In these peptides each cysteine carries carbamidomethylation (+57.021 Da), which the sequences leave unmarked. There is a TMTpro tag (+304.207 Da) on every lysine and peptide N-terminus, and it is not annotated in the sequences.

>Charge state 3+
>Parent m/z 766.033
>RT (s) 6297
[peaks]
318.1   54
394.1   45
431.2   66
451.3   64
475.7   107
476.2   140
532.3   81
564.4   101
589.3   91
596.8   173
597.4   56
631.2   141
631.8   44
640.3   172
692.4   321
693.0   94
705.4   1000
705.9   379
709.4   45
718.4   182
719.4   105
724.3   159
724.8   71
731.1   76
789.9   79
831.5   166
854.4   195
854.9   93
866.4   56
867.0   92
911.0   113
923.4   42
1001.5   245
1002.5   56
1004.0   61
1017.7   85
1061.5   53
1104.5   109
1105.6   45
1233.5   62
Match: HDDDYLESWLELWDR - very high
Calculated mass: 2295.0769 Da
Explained intensity: 44%
Backbone bonds with an ion: 11 of 14
From protein: Geranylgeranyl diphosphate reductase (KY5_4703, A0A291QDE6)
Position in protein: 202-216
Neutral mass: 2295.077 Da
Assignments:
mz,ion
394.1,b4++
475.7,b5++
476.2,y3
532.3,b6++
589.3,y4
596.8,b7++
631.2,b8-H2O++
640.3,b8++
718.4,y5
719.4,y5 13C
724.3,b9-H2O++
789.9,b10++
831.5,y6
854.4,b11++
911.0,b12++
1004.0,b13++
1017.7,y7
1061.5,b14++
1104.5,y8
1105.6,y8 13C
1233.5,y9

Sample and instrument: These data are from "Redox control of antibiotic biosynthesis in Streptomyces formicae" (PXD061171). The sample under study is from Streptomyces formicae. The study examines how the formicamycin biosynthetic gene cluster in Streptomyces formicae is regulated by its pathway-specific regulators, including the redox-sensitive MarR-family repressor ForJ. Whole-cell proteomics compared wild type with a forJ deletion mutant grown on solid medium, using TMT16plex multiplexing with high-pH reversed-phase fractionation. Sample conditions: material: whole-cell biomass; medium: SFM agar; time: 5 days growth. Digestion: trypsin. Peptides were fragmented with CID and the spectra were recorded on Orbitrap Eclipse. Fragment m/z values are accurate only to about 0.5.